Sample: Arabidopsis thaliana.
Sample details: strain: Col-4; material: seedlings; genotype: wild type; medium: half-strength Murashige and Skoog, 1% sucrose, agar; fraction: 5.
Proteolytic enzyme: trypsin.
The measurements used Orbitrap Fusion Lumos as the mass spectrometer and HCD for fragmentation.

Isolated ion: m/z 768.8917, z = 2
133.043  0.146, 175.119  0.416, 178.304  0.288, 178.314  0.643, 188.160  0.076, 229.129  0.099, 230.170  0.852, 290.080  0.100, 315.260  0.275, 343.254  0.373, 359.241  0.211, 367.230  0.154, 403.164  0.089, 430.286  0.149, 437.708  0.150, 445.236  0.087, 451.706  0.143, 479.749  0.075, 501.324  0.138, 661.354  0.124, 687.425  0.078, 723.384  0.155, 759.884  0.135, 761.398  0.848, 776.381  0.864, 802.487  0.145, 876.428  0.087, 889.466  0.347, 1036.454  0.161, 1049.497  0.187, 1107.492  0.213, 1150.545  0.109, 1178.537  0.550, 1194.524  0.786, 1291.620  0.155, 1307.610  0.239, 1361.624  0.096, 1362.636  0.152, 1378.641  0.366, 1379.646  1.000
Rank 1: (tmt)-LSAC(cam)DLC(cam)EIAR (99%)
Modified residues: a TMT 6/10/11-plex tag on the N-terminus, carbamidomethylation on C4 and carbamidomethylation on C7 | Theoretical neutral mass: 1535.7639 Da | Precursor mass error: +3.2 ppm | Explained intensity: 66% | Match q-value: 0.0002 | Source protein: AMP deaminase (AMPD, O80452) | Position in protein: 761-771 | Precursor neutral mass: 1535.769 Da | Order not shown by the fragments: none
Fragment assignments:
133.043  0.146 = immonium C(cam), 175.119  0.416 = y1, 178.304  0.288 = ?, 178.314  0.643 = ?, 188.160  0.076 = ?, 229.129  0.099 = y2-NH3, 230.170  0.852 = intact tag, 290.080  0.100 = int. C(cam)E, 315.260  0.275 = a1, 343.254  0.373 = b1, 359.241  0.211 = y3, 367.230  0.154 = ?, 403.164  0.089 = int. LC(cam)E, 430.286  0.149 = b2, 437.708  0.150 = ?, 445.236  0.087 = ?, 451.706  0.143 = ?, 479.749  0.075 = ?, 501.324  0.138 = b3, 661.354  0.124 = b4, 687.425  0.078 = ?, 723.384  0.155 = ?, 759.884  0.135 = precursor-H2O++, 761.398  0.848 = y6, 776.381  0.864 = b5, 802.487  0.145 = ?, 876.428  0.087 = y7, 889.466  0.347 = b6, 1036.454  0.161 = y8, 1049.497  0.187 = b7, 1107.492  0.213 = y9, 1150.545  0.109 = a8, 1178.537  0.550 = b8, 1194.524  0.786 = y10, 1291.620  0.155 = b9, 1307.610  0.239 = ?, 1361.624  0.096 = ?, 1362.636  0.152 = ?, 1378.641  0.366 = ?, 1379.646  1.000 = ?